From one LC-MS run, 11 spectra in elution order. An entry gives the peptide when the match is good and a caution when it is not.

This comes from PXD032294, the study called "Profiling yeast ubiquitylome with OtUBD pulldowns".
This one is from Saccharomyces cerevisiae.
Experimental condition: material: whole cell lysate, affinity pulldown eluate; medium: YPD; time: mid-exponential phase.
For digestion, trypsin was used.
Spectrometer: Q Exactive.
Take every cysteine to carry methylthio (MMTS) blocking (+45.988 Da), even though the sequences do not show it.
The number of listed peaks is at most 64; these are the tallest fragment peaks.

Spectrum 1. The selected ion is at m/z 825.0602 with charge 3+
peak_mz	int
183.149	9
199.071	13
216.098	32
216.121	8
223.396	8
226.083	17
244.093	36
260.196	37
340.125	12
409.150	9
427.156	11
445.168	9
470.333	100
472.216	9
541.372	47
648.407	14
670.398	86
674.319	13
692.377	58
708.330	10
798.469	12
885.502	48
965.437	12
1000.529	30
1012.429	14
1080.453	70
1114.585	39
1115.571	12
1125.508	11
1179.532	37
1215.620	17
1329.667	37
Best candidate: ENNSNN(deam)NKNINTNDSQEAPILK isolated at M+1
P(correct): 0.25
Alternatives: ENNSNNN(deam)KNINTNDSQEAPILK isolated at M+1 (0.25); ENNSN(deam)NNKNINTNDSQEAPILK isolated at M+1 (0.20); ENNSNNNKN(deam)INTNDSQEAPILK isolated at M+1 (0.15)
Precursor neutral mass: 2472.159 Da (M+1 peak)
Peak identities (first sequence): a2 at 216.098, b2-H2O at 226.083, b2 at 244.093, y2 at 260.196, b3-H2O at 340.125, b4-H2O at 427.156, b4 at 445.168, y4 at 470.333, int(NN(deam)NK) at 472.216, y5 at 541.372, y7 at 798.469, y8 at 885.502, y9 at 1000.529, y10 at 1114.585, y11 at 1215.620, y12 at 1329.667

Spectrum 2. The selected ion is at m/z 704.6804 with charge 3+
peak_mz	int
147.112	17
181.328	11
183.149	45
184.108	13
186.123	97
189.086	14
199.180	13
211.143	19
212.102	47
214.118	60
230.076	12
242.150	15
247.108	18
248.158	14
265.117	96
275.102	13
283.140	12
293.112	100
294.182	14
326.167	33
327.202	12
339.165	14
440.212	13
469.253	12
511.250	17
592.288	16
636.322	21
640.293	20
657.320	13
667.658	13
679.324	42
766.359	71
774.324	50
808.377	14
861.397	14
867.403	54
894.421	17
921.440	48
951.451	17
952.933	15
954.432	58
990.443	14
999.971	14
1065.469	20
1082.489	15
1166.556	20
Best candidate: IPNATTENSKDKQN(deam)EFFK
P(correct): 0.55
Alternatives: IPNATTEN(deam)SKDKQNEFFK (0.20); IPNATTENSKDKQ(deam)NEFFK (0.10)
Precursor neutral mass: 2111.019 Da
Peak identities (first sequence): y1 at 147.112, a2 at 183.149, b2 at 211.143, y2 at 294.182, y10²⁺ at 636.322, y13²⁺ at 808.377, y15²⁺ at 894.421, y16²⁺ at 951.451, y17²⁺ at 999.971

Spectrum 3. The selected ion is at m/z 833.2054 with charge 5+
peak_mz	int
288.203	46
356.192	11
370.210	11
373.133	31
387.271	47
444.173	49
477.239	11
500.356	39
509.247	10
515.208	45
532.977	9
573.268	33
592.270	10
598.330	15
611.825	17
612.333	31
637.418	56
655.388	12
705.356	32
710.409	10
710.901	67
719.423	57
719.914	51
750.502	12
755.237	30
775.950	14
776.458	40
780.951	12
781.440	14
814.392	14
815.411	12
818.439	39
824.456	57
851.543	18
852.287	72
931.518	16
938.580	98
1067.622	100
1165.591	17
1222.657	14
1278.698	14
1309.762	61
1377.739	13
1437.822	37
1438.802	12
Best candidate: NTHDLHLGQELTESTVNHTNHSDDELPGHLLLDSGASR isolated at M+2
P(correct): 0.50
Precursor neutral mass: 4160.991 Da (M+2 peak)
Peak identities: y5 at 477.239, b10²⁺ at 573.268, y6 at 592.270, y12²⁺ at 611.825, y7 at 705.356, b7-NH3 at 814.392, y8 at 818.439, y9 at 931.518, y12 at 1222.657

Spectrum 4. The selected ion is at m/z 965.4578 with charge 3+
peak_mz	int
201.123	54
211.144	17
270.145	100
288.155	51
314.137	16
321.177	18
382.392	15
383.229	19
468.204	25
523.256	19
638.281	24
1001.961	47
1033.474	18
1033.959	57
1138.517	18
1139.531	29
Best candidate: SLSISEPIPIASNSHTM(ox)GSLTDDAMSSK isolated at M+2
P(correct): 0.75
Alternatives: SLSISEPIPIASN(deam)SHTM(ox)GSLTDDAMSSK isolated at M+1 (0.10)
Precursor neutral mass: 2893.352 Da (M+2 peak)
Peak identities (first sequence): b2 at 201.123, int(PI) at 211.144, b3-H2O at 270.145, b3 at 288.155, int(SEP) at 314.137, y3 at 321.177, b4-H2O at 383.229, y5 at 523.256, y6 at 638.281

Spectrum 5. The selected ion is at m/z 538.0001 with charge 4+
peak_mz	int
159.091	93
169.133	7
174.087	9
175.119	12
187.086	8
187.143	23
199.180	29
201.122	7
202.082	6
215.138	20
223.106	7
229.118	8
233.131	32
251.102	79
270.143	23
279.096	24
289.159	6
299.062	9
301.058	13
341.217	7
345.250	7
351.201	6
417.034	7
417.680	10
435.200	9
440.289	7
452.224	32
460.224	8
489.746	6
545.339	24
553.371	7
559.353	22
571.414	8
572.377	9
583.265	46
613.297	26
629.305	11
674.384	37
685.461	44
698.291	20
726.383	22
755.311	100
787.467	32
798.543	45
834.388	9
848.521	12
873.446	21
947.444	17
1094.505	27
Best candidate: M(ox)IPHHDSIFWLGDMNYR isolated at M+1
P(correct): 0.90
Precursor neutral mass: 2147.971 Da (M+1 peak)
Peak identities: imm W at 159.091, y1 at 175.119, a2 at 233.131, b7²⁺ at 417.680, y3-NH3 at 435.200, y3 at 452.224, y4 at 583.265, y5 at 698.291, y6 at 755.311, b8 at 947.444, b9 at 1094.505

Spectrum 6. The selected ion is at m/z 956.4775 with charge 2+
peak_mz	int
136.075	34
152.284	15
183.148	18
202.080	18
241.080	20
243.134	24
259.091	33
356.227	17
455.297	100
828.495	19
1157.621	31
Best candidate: KQVVPYLEEAYSNLEE isolated at M+1
P(correct): 0.85
Precursor neutral mass: 1910.940 Da (M+1 peak)
Peak identities: imm Y at 136.075, int(SN) at 202.080, int(LE) at 243.134, y2-H2O at 259.091, b3 at 356.227, b4 at 455.297, b7 at 828.495, b10 at 1157.621

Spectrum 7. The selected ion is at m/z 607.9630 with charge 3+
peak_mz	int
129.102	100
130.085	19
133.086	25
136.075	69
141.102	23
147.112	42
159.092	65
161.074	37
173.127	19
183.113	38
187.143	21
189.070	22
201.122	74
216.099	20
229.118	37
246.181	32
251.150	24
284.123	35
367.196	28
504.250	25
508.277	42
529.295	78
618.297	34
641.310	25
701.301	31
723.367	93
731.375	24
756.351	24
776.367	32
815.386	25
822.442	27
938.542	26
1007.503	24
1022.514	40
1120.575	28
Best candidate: GMVEHFIFEINHYGK isolated at M+1
P(correct): 0.99
Precursor neutral mass: 1820.867 Da (M+1 peak)
Peak identities: y1-H2O at 129.102, y1-NH3 at 130.085, imm Y at 136.075, y1 at 147.112, a2 at 161.074, b2 at 189.070, y3 at 367.196, y4 at 504.250, y5 at 618.297, b6 at 701.301, y6 at 731.375, y8 at 1007.503, y9 at 1120.575

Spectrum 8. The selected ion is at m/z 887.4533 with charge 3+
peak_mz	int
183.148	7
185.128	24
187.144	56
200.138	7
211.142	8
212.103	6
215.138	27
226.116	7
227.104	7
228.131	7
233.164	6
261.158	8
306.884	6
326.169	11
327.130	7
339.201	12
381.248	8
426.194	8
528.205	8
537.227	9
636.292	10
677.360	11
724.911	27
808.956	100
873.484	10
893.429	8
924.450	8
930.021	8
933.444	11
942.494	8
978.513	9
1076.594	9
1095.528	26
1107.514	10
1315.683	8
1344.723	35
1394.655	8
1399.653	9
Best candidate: ALLTAPIDLENNSSIVDKEVCVNR isolated at M+1
P(correct): 0.90
Precursor neutral mass: 2659.338 Da (M+1 peak)
Peak identities: b2 at 185.128, int(PID) at 326.169, b4-H2O at 381.248, y4 at 537.227, y5 at 636.292, y7 at 893.429, y19²⁺ at 1095.528, y9 at 1107.514, y12 at 1394.655

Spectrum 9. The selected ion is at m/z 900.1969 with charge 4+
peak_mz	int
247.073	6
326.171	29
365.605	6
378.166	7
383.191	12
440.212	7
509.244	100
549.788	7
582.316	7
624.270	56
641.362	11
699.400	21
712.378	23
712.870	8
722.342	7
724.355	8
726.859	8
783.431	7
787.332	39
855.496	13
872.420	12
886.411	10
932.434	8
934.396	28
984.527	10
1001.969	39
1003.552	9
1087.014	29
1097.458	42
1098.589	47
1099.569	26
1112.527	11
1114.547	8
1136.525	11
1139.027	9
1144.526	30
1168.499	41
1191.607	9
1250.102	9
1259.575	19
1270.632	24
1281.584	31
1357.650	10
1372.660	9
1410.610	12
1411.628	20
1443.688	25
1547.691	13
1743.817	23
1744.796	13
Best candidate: AKKEELGVENPLDGIATSPVHEIAYFYN(deam)GYNR isolated at M+2
P(correct): 0.55
Precursor neutral mass: 3596.758 Da (M+2 peak)
Peak identities: int(PLD) at 326.171, int(PLDG) at 383.191, int(VENP) at 440.212, y4 at 509.244, b10²⁺ at 549.788, y5 at 624.270, b6 at 699.400, b13²⁺ at 712.378, y6 at 787.332, b8 at 855.496, y14²⁺ at 872.420, y7 at 934.396, b9 at 984.527, y17²⁺ at 1001.969, y19²⁺ at 1087.014, y8 at 1097.458, b10 at 1098.589, y20²⁺ at 1144.526, y9 at 1168.499, y10 at 1281.584, y11 at 1410.610, y12 at 1547.691, y14 at 1743.817

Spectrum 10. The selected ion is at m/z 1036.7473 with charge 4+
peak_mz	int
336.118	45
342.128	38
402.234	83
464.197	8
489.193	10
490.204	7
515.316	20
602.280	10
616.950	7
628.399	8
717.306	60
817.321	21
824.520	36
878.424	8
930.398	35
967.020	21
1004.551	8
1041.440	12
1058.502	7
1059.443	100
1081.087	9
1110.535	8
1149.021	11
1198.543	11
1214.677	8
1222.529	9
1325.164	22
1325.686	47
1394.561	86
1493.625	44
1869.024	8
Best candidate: KADEEEDLEYGDVPDEFLDPLMYTIM(ox)KDPVILPASK isolated at M+2
P(correct): 0.70
Alternatives: KADEEEDLEYGDVPDEFLDPLM(ox)YTIMKDPVILPASK isolated at M+2 (0.20)
Precursor neutral mass: 4142.960 Da (M+2 peak)
Peak identities (first sequence): int(YGD) at 336.118, int(PDE) at 342.128, y4 at 402.234, int(PDEF) at 489.193, y5 at 515.316, int(PDEFL) at 602.280, y6 at 628.399, int(PDEFLD) at 717.306, b7 at 817.321, y8 at 824.520, b8 at 930.398, y17²⁺ at 967.020, b9-H2O at 1041.440, b9 at 1059.443, y19²⁺ at 1081.087, y11 at 1214.677, b10 at 1222.529, y23²⁺ at 1325.164, b12 at 1394.561, b13 at 1493.625

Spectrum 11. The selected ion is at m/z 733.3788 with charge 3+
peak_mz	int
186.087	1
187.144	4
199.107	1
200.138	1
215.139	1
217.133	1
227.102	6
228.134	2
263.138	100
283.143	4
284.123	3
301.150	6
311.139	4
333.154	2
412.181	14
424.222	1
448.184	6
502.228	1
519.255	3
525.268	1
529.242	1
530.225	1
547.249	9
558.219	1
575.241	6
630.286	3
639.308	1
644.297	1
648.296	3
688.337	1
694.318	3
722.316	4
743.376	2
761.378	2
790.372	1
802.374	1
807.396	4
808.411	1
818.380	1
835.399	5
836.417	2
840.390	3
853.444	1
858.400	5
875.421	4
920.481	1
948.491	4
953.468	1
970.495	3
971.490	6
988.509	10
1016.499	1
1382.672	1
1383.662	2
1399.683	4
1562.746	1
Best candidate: FGQDVTLNLPEGQYFLIPF
P(correct): 0.99
Precursor neutral mass: 2197.115 Da
Peak identities: int(GQ) at 186.087, int(TL-CO) at 187.144, int(PE-CO) at 199.107, int(LN-CO) at 200.138, int(TL) at 215.139, int(PE) at 227.102, int(LN) at 228.134, y2 at 263.138, int(YF-CO) at 283.143, int(PEG) at 284.123, int(YF) at 311.139, b3 at 333.154, int(PEGQ) at 412.181, int(YFL) at 424.222, b4 at 448.184, a5 at 519.255, b5-H2O at 529.242, b5-NH3 at 530.225, b5 at 547.249, int(PEGQY) at 575.241, b6-H2O at 630.286, b6 at 648.296, int(PEGQYF) at 722.316, b7-H2O at 743.376, b7 at 761.378, b8-NH3 at 858.400, b8 at 875.421, b9-H2O at 970.495, b9-NH3 at 971.490, b9 at 988.509, b13 at 1399.683, b14 at 1562.746